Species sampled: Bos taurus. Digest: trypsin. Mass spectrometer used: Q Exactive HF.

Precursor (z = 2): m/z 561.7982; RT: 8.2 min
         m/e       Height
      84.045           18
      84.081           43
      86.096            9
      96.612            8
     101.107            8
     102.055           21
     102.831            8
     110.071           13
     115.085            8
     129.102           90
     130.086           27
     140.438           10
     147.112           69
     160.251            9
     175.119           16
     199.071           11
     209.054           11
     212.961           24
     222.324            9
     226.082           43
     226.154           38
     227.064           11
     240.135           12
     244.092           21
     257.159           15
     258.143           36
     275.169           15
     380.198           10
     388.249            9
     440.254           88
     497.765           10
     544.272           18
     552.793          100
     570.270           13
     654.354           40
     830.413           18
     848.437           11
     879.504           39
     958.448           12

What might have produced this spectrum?
#1 ENPKHEIQK: 0.99

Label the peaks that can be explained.
147.112 -> y1 +K, 275.169 -> y2 +Q, 388.249 -> y3 +I, 654.354 -> y5 +HE, 879.504 -> y7 +PK, 440.254 -> y7++, 244.092 -> b2 +EN, 129.102 -> y1-H2O, 130.086 -> y1-NH3, 257.159 -> y2-H2O, 258.143 -> y2-NH3, 226.082 -> b2-H2O, 227.064 -> b2-NH3, 830.413 -> b7-H2O, 102.055 -> a1, 552.793 -> precursor-H2O++, 226.154 -> internal PK, 84.045 -> Imm-E-H2O, 84.081 -> Imm-K-NH3, 86.096 -> Imm-L/I, 101.107 -> Imm-K, 110.071 -> Imm-H